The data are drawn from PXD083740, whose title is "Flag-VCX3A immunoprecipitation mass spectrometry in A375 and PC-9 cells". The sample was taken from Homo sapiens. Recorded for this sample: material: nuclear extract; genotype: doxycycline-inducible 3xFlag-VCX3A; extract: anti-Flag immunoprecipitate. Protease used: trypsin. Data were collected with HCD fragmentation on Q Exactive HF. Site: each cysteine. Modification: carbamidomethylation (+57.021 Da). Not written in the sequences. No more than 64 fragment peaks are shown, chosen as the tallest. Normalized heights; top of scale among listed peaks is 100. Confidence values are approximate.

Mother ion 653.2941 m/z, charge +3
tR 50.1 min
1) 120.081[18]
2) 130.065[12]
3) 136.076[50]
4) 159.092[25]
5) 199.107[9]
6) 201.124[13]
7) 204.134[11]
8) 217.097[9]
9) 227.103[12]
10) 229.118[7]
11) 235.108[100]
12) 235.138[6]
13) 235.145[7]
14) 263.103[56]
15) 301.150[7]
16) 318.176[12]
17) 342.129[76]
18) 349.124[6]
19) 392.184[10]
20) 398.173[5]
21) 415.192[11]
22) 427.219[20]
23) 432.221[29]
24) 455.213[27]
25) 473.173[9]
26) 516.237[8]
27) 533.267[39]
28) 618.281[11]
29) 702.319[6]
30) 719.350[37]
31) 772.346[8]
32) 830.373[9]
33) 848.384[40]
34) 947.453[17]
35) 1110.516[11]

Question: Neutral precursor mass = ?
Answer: The calculation (m/z − 1.00728) × 3 returns 1956.860 Da.

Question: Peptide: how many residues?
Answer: Peptide length = 16 residues.

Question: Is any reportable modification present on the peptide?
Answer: The answer is no.

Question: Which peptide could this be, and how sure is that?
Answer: DFMPEDIYVEWTNNGK
Chance of being right: 99%

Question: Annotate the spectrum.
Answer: Imm-F 120.081, Imm-Y 136.076, Imm-W 159.092, PE-CO internal 199.107, DI-CO internal 201.124, y2+ 204.134, PE internal 227.103, DI internal 229.118, a2+ 235.108, b2+ 263.103, y3-NH3+ 301.150, y3+ 318.176, PED internal 342.129, DIY internal 392.184, y4-NH3+ 415.192, y4+ 432.221, PEDI internal 455.213, MPED internal 473.173, y5-NH3+ 516.237, y5+ 533.267, y6-NH3+ 702.319, y6+ 719.350, y7-H2O+ 830.373, y7+ 848.384, y8+ 947.453, y9+ 1110.516